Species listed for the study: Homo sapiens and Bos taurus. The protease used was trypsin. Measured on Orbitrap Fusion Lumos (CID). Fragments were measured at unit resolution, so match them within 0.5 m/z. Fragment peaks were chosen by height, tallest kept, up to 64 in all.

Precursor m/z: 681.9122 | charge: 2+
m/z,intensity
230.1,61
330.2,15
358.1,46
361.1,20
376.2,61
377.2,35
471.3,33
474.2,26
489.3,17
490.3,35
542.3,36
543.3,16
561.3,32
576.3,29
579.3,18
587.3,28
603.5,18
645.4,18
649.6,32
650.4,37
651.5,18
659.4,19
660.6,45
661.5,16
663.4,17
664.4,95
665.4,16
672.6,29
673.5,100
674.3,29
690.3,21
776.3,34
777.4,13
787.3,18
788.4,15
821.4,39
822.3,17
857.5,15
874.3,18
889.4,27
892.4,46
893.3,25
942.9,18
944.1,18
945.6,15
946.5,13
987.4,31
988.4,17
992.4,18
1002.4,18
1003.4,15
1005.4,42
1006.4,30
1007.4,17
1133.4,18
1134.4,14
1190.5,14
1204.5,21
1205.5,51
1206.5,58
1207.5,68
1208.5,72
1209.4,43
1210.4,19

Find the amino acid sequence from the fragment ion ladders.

At charge 2+, a precursor m/z of 681.9122 gives a neutral mass of 1361.810 Da.

Starting from water plus a proton (19.018), the y series reads from the C-terminus:
y1 376.2: +357.2 = K(+229.16)
y2 489.3: +113.1 = L/I
y3 576.3: +87.0 = S
y4 690.3: +114.0 = N
y5 821.4: +131.1 = M
y6 892.4: +71.0 = A
y7 1005.4: +113.0 = L/I
From the end of the y ladder to the whole peptide (MH+): 357.4 = Q with the terminal +229.16

Reading from the N-terminal end, the b series starts at a proton (1.007):
b1 358.1: +357.1 = Q with the terminal +229.16
b2 471.3: +113.2 = L/I
b3 542.3: +71.0 = A
b5 787.3: +245.0 = a gap that could be M + N
b6 874.3: +87.0 = S
b7 987.4: +113.1 = L/I
From: last b ion; to: whole peptide (MH+ - H2O); difference: 357.4 = K(+229.16)

The matched peptide reads [TMT6plex]-QLAMNSIK[TMT6plex] and has a calculated mass of 1361.811 Da. The masses do not tell L from I, so that choice is not read from the ladders.

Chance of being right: 99%
Interpreted peaks: a1 = 330.2 | b1 = 358.1 | y1 = 376.2 | b2 = 471.3 | y2 = 489.3 | b3 = 542.3 | b3 isotope = 543.3 | y3 = 576.3 | y4 = 690.3 | b5 = 787.3 | y5 = 821.4 | y5 isotope = 822.3 | b6 = 874.3 | y6 = 892.4 | y6 isotope = 893.3 | b7 = 987.4 | b7 isotope = 988.4 | y7 = 1005.4 | y7 isotope = 1006.4